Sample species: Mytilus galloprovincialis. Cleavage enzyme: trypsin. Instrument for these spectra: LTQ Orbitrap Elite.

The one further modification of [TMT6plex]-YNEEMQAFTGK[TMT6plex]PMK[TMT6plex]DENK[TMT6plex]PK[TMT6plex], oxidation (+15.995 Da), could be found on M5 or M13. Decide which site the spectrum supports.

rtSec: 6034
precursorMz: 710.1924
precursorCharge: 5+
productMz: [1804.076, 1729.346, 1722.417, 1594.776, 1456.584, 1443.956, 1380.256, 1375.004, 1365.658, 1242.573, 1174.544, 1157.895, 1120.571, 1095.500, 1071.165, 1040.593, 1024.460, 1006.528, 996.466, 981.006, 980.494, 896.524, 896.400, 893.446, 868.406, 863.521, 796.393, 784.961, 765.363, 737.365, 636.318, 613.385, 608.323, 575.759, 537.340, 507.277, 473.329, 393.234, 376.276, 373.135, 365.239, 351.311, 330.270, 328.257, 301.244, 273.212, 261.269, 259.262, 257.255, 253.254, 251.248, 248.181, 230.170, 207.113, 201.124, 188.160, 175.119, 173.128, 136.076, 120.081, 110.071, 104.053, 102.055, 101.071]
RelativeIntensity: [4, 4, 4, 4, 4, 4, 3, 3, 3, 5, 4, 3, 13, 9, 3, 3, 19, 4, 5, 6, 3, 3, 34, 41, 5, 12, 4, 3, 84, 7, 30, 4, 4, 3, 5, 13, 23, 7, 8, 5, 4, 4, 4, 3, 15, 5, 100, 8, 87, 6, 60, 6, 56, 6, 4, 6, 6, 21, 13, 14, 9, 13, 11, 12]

The fragment evidence, b_5 at 896.400, b_6 at 1024.460 and b_7 at 1095.500, agrees with M13 but not with M5. Site = M13; peptide = [TMT6plex]-YNEEMQAFTGK[TMT6plex]PM[Oxidation]K[TMT6plex]DENK[TMT6plex]PK[TMT6plex].

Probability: 99%
Ion assignments:
mz,ion
765.36,b_4
230.17,tag ion
896.40,b_5
636.32,b_3
473.33,y_2
1024.46,b_6
120.08,immonium F
507.28,b_2
104.05,immonium M
136.08,immonium Y
101.07,immonium Q
102.06,immonium E
1095.50,b_7
376.28,y_1
737.37,a_4
393.23,b_1
868.41,a_5
996.47,a_6
537.34,y_5++
1242.57,b_8
373.14,int. NEE
608.32,a_3
365.24,a_1
613.39,int. TGK[TMT6plex]P